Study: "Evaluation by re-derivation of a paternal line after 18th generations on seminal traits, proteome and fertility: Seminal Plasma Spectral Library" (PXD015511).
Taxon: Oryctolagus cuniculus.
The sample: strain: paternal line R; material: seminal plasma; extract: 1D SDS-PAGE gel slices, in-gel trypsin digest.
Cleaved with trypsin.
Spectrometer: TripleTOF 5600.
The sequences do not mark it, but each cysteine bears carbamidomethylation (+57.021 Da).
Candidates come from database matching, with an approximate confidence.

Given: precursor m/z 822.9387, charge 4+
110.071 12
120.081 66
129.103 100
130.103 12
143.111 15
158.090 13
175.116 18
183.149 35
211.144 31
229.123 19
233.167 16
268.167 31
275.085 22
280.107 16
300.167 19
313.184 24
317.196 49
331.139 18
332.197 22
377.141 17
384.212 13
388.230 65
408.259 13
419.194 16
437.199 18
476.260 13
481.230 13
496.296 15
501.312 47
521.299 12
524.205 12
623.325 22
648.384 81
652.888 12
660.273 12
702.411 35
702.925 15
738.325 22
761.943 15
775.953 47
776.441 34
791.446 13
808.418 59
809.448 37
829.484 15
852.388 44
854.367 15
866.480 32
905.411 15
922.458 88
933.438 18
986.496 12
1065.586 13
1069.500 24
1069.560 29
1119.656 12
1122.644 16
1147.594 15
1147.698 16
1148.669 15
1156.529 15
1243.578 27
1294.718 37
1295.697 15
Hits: {"GAKPSKLFVHGPLAFPLGLDSSFNCFLAAAR": "90%"}
PTMs: only the fixed ones; Molecular formula: C153H234N40O39S; Matched intensity: 44%; Order taken from the database: G1-F8, V9-G11, P12-A14, P16-D20, S21-F23
Peak annotations:
110.071 12 Imm-H
120.081 66 b3-H2O++
129.103 100 none
130.103 12 none
143.111 15 none
158.090 13 y1-NH3
175.116 18 y1
183.149 35 none
211.144 31 none
229.123 19 none
233.167 16 none
268.167 31 int(GPL)
275.085 22 none
280.107 16 none
300.167 19 y3-NH3
313.184 24 int(KPS)
317.196 49 y3
331.139 18 none
332.197 22 int(LAF)
377.141 17 none
384.212 13 none
388.230 65 y4
408.259 13 none
419.194 16 none
437.199 18 none
476.260 13 none
481.230 13 none
496.296 15 none
501.312 47 y5
521.299 12 none
524.205 12 none
623.325 22 none
648.384 81 y6
652.888 12 none
660.273 12 none
702.411 35 b14++
702.925 15 none
738.325 22 none
761.943 15 none
775.953 47 b15++
776.441 34 none
791.446 13 none
808.418 59 y7
809.448 37 none
829.484 15 b8
852.388 44 none
854.367 15 none
866.480 32 none
905.411 15 none
922.458 88 y8
933.438 18 none
986.496 12 none
1065.586 13 none
1069.500 24 none
1069.560 29 none
1119.656 12 none
1122.644 16 b11
1147.594 15 none
1147.698 16 none
1148.669 15 none
1156.529 15 none
1243.578 27 y11
1294.718 37 none
1295.697 15 none